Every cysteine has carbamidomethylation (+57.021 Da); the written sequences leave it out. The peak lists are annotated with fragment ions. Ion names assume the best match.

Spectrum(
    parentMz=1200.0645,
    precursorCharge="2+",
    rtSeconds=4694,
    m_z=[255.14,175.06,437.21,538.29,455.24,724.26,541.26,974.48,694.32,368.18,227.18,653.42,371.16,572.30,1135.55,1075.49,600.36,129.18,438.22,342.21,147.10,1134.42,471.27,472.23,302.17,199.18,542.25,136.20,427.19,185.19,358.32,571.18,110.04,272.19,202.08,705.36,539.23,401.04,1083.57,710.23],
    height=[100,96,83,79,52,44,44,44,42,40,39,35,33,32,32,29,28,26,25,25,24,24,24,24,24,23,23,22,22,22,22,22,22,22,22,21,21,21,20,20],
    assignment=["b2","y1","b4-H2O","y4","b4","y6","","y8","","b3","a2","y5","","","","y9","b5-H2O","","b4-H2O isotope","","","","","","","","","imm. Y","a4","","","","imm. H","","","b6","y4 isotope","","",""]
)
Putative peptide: [Delta:H(2)C(2)]-LDLSYSETFNQTHLADAYER, very likely
Modifications: an acetaldehyde adduct on the N-terminus | Mass error: +2.8 ppm | Bonds covered: 10 of 19 | Residues the ladder does not order: L1-D2, Y5-S6, E7-Q11, H13-L14, A17-E19

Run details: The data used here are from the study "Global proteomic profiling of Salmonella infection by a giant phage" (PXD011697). The sample was taken from Salmonella phage SPN3US. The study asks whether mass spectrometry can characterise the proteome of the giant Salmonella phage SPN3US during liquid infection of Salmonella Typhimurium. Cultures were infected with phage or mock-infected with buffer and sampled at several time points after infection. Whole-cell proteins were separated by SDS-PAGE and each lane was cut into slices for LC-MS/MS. Recorded for this sample: material: cells; medium: M9CA medium with glucose. Protease: trypsin. The mass spectrometer was Orbitrap Fusion Lumos. Fragments were measured at unit resolution, so match them within 0.5 m/z.